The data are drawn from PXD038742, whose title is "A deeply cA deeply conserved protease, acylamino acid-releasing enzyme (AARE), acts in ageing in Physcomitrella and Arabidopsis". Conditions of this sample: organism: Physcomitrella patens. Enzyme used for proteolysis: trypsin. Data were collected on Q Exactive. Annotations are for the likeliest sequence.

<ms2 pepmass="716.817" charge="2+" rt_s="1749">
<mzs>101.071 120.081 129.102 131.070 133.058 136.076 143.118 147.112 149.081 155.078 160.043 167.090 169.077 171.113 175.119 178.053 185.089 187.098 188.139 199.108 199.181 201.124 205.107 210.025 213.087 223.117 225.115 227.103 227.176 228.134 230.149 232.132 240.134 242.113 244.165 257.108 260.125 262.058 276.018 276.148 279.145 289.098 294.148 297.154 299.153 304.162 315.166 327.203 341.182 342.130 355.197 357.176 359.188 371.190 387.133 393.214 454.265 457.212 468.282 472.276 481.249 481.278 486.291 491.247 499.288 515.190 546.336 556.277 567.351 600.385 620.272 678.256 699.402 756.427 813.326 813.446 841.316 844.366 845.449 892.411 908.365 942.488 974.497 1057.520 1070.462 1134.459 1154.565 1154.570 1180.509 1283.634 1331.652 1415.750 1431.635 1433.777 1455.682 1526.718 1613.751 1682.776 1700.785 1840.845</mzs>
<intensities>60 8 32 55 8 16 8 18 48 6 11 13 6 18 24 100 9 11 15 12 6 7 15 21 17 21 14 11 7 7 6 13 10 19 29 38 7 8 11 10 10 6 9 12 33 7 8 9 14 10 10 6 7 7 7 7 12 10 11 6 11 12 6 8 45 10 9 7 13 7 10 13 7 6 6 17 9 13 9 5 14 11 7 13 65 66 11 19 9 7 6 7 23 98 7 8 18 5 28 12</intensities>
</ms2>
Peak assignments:
imm Q: 101.071
y1-H2O: 129.102
imm Y: 136.076
a2: 143.118
y1: 147.112
b2: 171.113
y2-CH4SO: 230.149
y2: 294.148
y3-CH4SO: 393.214
y3: 457.212
y4-CH4SO: 556.277
y4: 620.272
y6-CH4SO: 844.366
y6: 908.365
y8-CH4SO: 1070.462
y8: 1134.459
Best hit: LGQPEC[Carbamidomethyl]QYYM[Oxidation]K
Conf.: highly likely
Elemental formula: C62H93N15O20S2
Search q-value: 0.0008
Residues whose order the peaks leave open: L1-G2, P4-E5, C6-Q7